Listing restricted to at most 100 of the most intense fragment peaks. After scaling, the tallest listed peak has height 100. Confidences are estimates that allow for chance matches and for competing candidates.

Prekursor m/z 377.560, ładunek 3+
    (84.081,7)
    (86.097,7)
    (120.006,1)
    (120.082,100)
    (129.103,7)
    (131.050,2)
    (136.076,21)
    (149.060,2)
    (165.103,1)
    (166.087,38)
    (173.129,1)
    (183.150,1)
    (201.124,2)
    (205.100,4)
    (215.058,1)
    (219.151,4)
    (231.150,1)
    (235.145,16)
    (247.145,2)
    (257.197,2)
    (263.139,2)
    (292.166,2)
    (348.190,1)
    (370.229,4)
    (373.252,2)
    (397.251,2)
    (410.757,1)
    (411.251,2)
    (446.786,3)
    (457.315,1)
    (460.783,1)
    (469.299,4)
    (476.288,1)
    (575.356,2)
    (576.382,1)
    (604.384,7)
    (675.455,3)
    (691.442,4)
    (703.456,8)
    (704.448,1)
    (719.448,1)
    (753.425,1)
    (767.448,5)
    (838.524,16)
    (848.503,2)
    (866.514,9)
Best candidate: VYKKSIFVF, 95%
Modifications: none
Matched intensity: 75%
Bond coverage: 4 of 8
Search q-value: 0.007
Protein match: NADH dehydrogenase [ubiquinone] 1 beta subcomplex subunit 6 (NDUFB6, O95139)
Protein positions: 64-72
Measured neutral mass: 1129.658 Da
Peaks accounted for:
mz,ion
120.082,F immonium
166.087,y1
136.076,Y immonium
838.524,a7
235.145,a2
866.514,b7
86.097,L/I immonium
84.081,K-NH3 immonium
263.139,b2
201.124,int. SI
292.166,int. YK
848.503,b7-H2O
257.197,int. KK
247.145,y2-H2O
173.129,int. SI-CO
348.190,int. SIF
719.448,b6
476.288,int. KSIF
457.315,int. KKSI

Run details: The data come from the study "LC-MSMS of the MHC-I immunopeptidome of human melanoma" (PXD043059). The sample analysed here came from Homo sapiens. Experimental condition: extract: MHC class I immunoprecipitated peptides. The peptides under study were measured in the absence of a protease digestion step. What were the spectra measured on? orbitrap.